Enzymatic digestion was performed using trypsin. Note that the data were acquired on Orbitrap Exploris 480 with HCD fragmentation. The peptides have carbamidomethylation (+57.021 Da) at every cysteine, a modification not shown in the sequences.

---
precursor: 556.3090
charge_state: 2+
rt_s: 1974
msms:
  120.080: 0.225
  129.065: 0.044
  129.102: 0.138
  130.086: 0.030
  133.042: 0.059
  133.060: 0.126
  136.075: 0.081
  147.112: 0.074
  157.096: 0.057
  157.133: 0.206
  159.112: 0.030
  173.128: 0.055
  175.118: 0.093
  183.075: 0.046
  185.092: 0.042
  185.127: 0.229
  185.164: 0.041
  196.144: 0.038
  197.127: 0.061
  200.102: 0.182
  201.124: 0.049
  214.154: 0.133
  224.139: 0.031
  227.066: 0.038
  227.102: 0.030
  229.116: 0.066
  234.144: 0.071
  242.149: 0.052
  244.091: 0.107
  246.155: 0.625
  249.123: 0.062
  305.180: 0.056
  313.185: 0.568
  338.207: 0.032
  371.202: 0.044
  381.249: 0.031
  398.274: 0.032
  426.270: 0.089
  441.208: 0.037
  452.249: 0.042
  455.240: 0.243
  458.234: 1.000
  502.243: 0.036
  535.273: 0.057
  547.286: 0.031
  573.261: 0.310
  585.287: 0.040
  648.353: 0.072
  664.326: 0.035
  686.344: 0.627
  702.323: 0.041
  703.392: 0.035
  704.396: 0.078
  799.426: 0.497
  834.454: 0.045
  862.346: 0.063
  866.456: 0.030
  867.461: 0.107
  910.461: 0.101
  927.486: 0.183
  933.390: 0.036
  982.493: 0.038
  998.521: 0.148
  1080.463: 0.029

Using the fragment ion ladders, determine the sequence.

Precursor m/z = 556.3090, charge = 2+, neutral mass = 1110.603 Da.

Series: y; read from: C-terminus; start: water plus a proton (19.018):
y1 175.118: +156.100 = R
y2 246.155: +71.037 = A
y4 458.234: +212.079 = a gap that may be D + P (this step gives no order)
y5 573.261: +115.027 = D
y6 686.344: +113.083 = L/I
y7 799.426: +113.082 = L/I
y8 927.486: +128.060 = Q
y9 998.521: +71.035 = A
From the final y ion to the full peptide (MH+): 113.09 = L/I

For the b series, read from the N-terminus and start from a proton (1.007):
b2 185.127: +184.120 = a gap that may be A + L/I (this step gives no order)
b3 313.185: +128.058 = Q
b4 426.270: +113.085 = L/I
b 866.456: +440.186 = an unread stretch
What is left from the last b ion to MH+ less water: 227.14 = a gap that may be A + R, or K + V, or L/I + N, or Q + V (this step gives no order)

Result: LAQLLD<212.079>AR, incomplete where a mass is shown. Read L as L or I.

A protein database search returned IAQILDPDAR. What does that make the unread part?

212.079: PD, 212.080 by calculation
Its calculated mass is 1110.603 Da, and the precursor gives 1110.603.

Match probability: 0.99
Peak labels:
157.133: a2
175.118: y1
185.127: b2
200.102: int(AQ)
201.124: int(LD-CO)
214.154: int(QI-CO)
229.116: int(LD)
242.149: int(QI)
246.155: y2
313.185: b3
398.274: a4
426.270: b4
441.208: y4-NH3
455.240: y8-H2O 2+
458.234: y4
573.261: y5
686.344: y6
799.426: y7
866.456: b8
910.461: y8-NH3
927.486: y8
998.521: y9